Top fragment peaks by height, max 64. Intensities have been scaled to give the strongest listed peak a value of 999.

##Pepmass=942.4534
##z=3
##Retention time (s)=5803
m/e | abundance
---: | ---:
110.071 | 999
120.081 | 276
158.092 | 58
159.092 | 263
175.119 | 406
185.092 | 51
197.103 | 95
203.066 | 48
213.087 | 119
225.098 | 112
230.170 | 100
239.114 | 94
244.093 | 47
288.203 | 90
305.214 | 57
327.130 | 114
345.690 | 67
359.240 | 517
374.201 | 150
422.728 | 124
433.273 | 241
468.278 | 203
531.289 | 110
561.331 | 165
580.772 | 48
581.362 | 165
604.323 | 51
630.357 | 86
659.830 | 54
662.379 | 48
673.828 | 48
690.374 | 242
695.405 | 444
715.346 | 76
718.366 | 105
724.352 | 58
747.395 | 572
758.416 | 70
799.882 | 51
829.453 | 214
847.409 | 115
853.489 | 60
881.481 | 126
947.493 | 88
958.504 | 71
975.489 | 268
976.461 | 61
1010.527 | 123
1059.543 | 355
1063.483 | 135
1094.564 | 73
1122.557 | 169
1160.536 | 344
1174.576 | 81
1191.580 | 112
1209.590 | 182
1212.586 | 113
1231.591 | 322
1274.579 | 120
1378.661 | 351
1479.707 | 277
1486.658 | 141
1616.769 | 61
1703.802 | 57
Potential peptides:
* (+304.21)-QQEGPMFSHTFGDTEAQVGDALR (99%)
Molecular formula: C115[13C]7H186N32[15N]2O41S; Calculated mass: 2824.3411 Da; Error: -1.0 ppm; Intensity explained: 68%; Backbone bonds with an ion: 20 of 22; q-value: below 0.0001; Protein match: Obscurin (OBSCN, Q5VST9); Location: 4894-4916; Measured neutral mass: 2824.338 Da; Order not fixed by the main ion series: P5-M6, G19-D20
Ion assignments: 175.12 is y1+ +R | 288.20 is y2+ +L | 359.24 is y3+ +A | 531.29 is y5+ +GD | 630.36 is y6+ +V | 758.42 is y7+ +Q | 829.45 is y8+ +A | 958.50 is y9+ +E | 1059.54 is y10+ +T | 1174.58 is y11+ +D | 1231.59 is y12+ +G | 1378.66 is y13+ +F | 1479.71 is y14+ +T | 1616.77 is y15+ +H | 1703.80 is y16+ +S | 433.27 is b1+ +(+304.21)-Q | 561.33 is b2+ +Q | 690.37 is b3+ +E | 747.40 is b4+ +G | 975.49 is b6+ +PM | 1122.56 is b7+ +F | 1209.59 is b8+ +S | 673.83 is b9++ +H | 724.35 is b10++ +T | 158.09 is y1-NH3+ | 799.88 is y15-H2O++ | 1191.58 is b8-H2O+ | 715.35 is b10-H2O++ | 662.38 is a3+ | 947.49 is a6+ | 1094.56 is a7+ | 197.10 is internal-SH-CO | 225.10 is internal-SH | 239.11 is internal-HT | 244.09 is internal-GDA | 110.07 is Imm-H | 120.08 is Imm-F | 305.21 is intact tag

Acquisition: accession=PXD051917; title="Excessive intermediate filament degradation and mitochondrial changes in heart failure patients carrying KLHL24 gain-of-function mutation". Sampled organism(s): Homo sapiens. Proteins were cut into peptides with trypsin. The peptide ions were fragmented by HCD; the mass spectrometer was Orbitrap Exploris 480.